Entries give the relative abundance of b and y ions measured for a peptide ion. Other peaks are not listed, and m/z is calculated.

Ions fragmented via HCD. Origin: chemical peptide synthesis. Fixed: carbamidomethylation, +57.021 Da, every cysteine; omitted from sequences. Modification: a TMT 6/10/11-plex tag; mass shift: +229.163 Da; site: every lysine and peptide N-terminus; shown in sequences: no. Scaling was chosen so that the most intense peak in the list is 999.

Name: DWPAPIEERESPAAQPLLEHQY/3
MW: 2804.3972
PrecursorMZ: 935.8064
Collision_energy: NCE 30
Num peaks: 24
310.140 114 y2
345.197 295 b1
447.199 363 y3
531.276 227 b2
576.241 114 y4
662.348 45 b9++
689.325 68 y5
699.366 114 b4
726.870 45 b10++
770.386 91 b11++
854.431 136 b13++
884.437 68 y15++
889.949 250 b14++
899.462 204 y7
953.978 999 b15++
1002.505 91 b16++
1038.546 68 b7
1059.047 318 b17++
1115.589 272 b18++
1138.071 45 y20++
1167.588 23 b8
1180.110 590 b19++
1231.111 45 y21++
1248.640 91 b20++

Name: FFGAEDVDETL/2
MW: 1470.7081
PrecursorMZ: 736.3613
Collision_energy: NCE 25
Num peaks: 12
132.102 110 y1
233.150 769 y2
362.192 30 y3
377.239 90 b1
524.307 80 b2
581.328 60 b3
652.366 310 b4
781.408 380 b5
896.435 999 b6
995.504 809 b7
1110.531 539 b8
1239.573 669 b9

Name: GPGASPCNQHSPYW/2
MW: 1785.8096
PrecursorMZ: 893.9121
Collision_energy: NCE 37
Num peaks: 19
205.097 100 y1
287.192 180 b1
368.160 300 y2
441.266 80 b3
465.213 210 y3
512.303 360 b4
552.245 80 y4
599.335 999 b5
618.293 210 b10++
661.809 350 b11++
689.304 20 y5
710.335 90 b12++
791.867 50 b13++
856.418 190 b7
970.461 310 b8
1098.520 490 b9
1188.489 20 y9
1235.579 60 b10
1322.611 40 b11

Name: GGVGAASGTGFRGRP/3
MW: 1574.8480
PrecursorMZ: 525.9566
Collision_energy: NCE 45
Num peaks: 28
116.071 100 y1
243.151 20 y4++
272.172 30 y2
287.192 60 b1
316.685 10 y5++
329.193 160 y3
344.213 210 b2
345.196 20 y6++
395.720 20 y7++
424.230 30 y8++
443.282 240 b3
467.746 30 y9++
500.303 999 b4
503.265 20 y10++
538.783 20 y11++
567.294 80 y12++
571.340 779 b5
616.828 30 y13++
642.377 210 b6
645.339 40 y14++
652.849 30 b13++
729.409 50 b7
786.431 50 b8
847.453 10 y8
934.485 20 y9
1005.522 10 y10
1091.568 20 b11
1133.581 20 y12

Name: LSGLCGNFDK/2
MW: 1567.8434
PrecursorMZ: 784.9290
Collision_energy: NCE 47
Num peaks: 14
343.254 699 b1
376.276 999 y1
430.286 490 b2
487.308 629 b3
491.303 140 y2
600.392 210 b4
638.371 90 y3
752.414 30 y4
760.422 90 b5
809.435 60 y5
817.444 40 b6
931.487 50 b7
969.466 30 y6
1193.582 20 b9

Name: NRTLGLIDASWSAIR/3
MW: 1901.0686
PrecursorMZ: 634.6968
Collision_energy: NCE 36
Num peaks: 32
175.119 480 y1
250.661 80 b2++
288.203 30 y2
344.213 20 b1
357.727 20 b4++
359.240 50 y3
386.237 110 b5++
442.779 200 b6++
446.272 160 y4
499.321 150 b7++
500.314 30 b2
556.835 999 b8++
592.353 150 b9++
601.362 10 b3
632.352 180 y5
635.869 300 b10++
719.383 280 y6
728.909 100 b11++
771.467 50 b5
772.425 240 b12++
790.421 619 y7
807.944 140 b13++
884.552 110 b6
905.448 549 y8
997.636 20 b7
1018.532 150 y9
1112.662 100 b8
1183.700 20 b9
1188.637 70 y11
1270.732 40 b10
1301.721 40 y12
1402.769 30 y13

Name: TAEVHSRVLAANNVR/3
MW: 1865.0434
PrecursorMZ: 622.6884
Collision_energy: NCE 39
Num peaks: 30
175.119 999 y1
274.187 74 y2
331.218 111 b1
384.216 185 b5++
388.230 37 y3
402.255 111 b2
427.732 111 b6++
502.273 74 y4
505.783 296 b7++
506.804 37 y9++
531.298 666 b3
550.320 111 y10++
555.317 111 b8++
573.310 222 y5
611.859 111 b9++
618.850 111 y11++
630.366 555 b4
644.347 333 y6
647.377 222 b10++
668.384 518 y12++
682.896 222 b11++
732.905 74 y13++
739.917 481 b12++
757.432 333 y7
767.425 111 b5
768.424 259 y14++
796.939 666 b13++
846.473 296 b14++
854.457 370 b6
856.500 925 y8

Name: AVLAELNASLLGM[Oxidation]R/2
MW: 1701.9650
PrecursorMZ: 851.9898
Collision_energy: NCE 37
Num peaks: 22
175.119 280 y1
301.207 959 b1
379.176 20 y3
400.276 999 b2
492.260 10 y4
513.360 699 b3
584.397 440 b4
692.376 20 y6
713.440 719 b5
826.524 350 b6
877.456 40 y8
940.567 220 b7
990.540 50 y9
1011.604 210 b8
1098.636 220 b9
1119.583 50 y10
1190.620 70 y11
1211.720 90 b10
1303.704 60 y12
1324.804 100 b11
1381.825 50 b12
1402.772 40 y13

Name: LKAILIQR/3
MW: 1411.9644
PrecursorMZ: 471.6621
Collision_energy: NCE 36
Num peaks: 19
175.119 460 y1
303.178 40 y2
343.254 80 b1
350.760 120 b2++
386.278 280 b3++
416.262 60 y3
442.820 689 b4++
499.362 999 b5++
529.346 130 y4
535.866 210 y7++
555.904 310 b6++
619.934 180 b7++
642.430 100 y5
700.512 10 b2
713.467 120 y6
771.549 20 b3
884.633 30 b4
997.717 50 b5
1110.802 20 b6

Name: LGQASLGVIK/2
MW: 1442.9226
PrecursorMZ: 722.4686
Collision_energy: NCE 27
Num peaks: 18
343.254 679 b1
376.276 999 y1
400.276 230 b2
489.360 629 y2
528.334 549 b3
588.428 160 y3
599.371 400 b4
645.450 789 y4
686.403 410 b5
758.534 270 y5
799.488 440 b6
845.566 519 y6
856.509 300 b7
916.603 390 y7
955.577 599 b8
1044.661 160 y8
1068.661 579 b9
1101.683 739 y9

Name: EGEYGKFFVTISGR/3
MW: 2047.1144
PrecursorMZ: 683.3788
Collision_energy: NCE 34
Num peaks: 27
175.119 769 y1
232.140 170 y2
267.156 30 y5++
319.172 280 y3
359.213 689 b1
416.234 130 b2
432.257 170 y4
533.304 360 y5
545.277 529 b3
561.813 999 b6++
632.373 250 y6
635.348 909 b7++
642.387 110 y9++
670.898 250 y10++
708.340 110 b4
708.882 739 b8++
752.430 360 y11++
758.416 549 b9++
765.362 40 b5
779.441 180 y7
808.940 529 b10++
816.951 40 y12++
845.462 430 y13++
865.482 140 b11++
908.998 130 b12++
926.509 130 y8
937.509 340 b13++

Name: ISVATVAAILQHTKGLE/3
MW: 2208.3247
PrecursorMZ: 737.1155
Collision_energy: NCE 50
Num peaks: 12
343.254 290 b1
430.286 420 b2
529.355 500 b3
600.392 709 b4
675.424 160 y4
701.440 999 b5
776.472 140 y5
800.508 290 b6
871.545 370 b7
913.530 30 y6
942.582 140 b8
1055.666 10 b9